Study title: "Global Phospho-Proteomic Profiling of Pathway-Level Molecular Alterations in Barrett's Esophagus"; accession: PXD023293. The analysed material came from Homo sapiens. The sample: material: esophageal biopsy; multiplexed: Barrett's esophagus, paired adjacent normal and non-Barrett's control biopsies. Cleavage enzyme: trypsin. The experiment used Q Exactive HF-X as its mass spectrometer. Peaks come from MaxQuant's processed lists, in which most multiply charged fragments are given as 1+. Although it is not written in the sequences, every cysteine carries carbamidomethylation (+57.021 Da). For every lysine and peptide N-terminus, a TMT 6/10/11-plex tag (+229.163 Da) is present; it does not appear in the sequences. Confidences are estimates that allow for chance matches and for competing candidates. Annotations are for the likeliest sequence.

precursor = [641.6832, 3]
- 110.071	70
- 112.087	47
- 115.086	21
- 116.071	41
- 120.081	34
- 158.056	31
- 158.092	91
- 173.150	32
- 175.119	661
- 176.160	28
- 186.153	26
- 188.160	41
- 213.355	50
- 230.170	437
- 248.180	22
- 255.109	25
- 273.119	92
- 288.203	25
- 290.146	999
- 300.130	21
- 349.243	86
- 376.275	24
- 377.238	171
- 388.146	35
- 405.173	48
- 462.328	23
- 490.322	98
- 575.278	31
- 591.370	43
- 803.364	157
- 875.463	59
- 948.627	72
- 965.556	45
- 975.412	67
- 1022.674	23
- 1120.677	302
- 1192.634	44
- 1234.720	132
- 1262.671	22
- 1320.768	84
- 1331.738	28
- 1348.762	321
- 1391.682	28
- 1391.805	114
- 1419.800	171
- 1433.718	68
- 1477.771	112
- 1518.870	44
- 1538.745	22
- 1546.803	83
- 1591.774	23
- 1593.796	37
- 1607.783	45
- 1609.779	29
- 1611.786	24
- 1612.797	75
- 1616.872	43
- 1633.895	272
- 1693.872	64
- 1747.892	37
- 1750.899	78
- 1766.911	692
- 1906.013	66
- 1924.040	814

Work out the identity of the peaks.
{"y1+ +R": 175.12, "y2+ +D": 290.15, "y3+ +D": 405.17, "y5+ +AV": 575.28, "y7+ +NN": 803.36, "y9+ +GD": 975.41, "y11+ +TK": 1433.72, "y12+ +L": 1546.80, "b1+ +F": 377.24, "b2+ +L": 490.32, "b3+ +T": 591.37, "b4+ +K": 948.63, "b6+ +GD": 1120.68, "b7+ +N": 1234.72, "b8+ +N": 1348.76, "b9+ +A": 1419.80, "b10+ +V": 1518.87, "b11+ +D": 1633.90, "y1-NH3+": 158.09, "y2-NH3+": 273.12, "y3-NH3+": 388.15, "b8-NH3+": 1331.74, "b11-NH3+": 1616.87, "a1+": 349.24, "a2+": 462.33, "a8+": 1320.77, "a9+": 1391.81, "internal-NNA": 300.13, "imm(R-NH3)": 112.09, "imm(F)": 120.08, "tag ion": 230.17}

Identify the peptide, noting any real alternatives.
FLTKGDNNAVDDR
P(correct): 0.99

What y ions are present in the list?
y1, y2, y3, y5, y7, y9, y11 and y12.

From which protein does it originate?
Signal peptidase complex catalytic subunit SEC11A (SEC11A, P67812), residues 111 to 123 (other genes whose proteins hold it: 1).